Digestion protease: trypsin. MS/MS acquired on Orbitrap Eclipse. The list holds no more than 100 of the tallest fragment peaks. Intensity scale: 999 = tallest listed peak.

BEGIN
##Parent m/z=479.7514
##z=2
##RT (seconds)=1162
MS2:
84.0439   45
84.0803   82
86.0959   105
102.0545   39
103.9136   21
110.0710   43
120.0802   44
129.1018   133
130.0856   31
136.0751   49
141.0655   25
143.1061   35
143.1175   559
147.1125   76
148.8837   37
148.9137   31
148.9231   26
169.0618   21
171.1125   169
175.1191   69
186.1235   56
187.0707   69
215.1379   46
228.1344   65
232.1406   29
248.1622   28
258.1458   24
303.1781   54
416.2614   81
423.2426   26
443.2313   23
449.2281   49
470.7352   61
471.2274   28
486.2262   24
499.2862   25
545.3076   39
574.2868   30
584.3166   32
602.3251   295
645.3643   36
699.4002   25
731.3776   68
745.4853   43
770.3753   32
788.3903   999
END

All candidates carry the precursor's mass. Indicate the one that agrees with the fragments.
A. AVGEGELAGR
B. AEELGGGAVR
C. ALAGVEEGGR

A (AVGEGELAGR). b and y ions matched in the spectrum: 9 for A, 1 for B and 2 for C.

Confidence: 0.99
Labelled peaks:
y1	175.1191
y2	232.1406
y3	303.1781
y4	416.2614
y5	545.3076
y6	602.3251
y8	788.3903
b2	171.1125
b3	228.1344
y6-18	584.3166
y8-18	770.3753
a2	143.1175
internal GE-18	169.0618
internal GE	187.0707
Imm-E-18	84.0439
Imm-L/I	86.0959
Imm-E	102.0545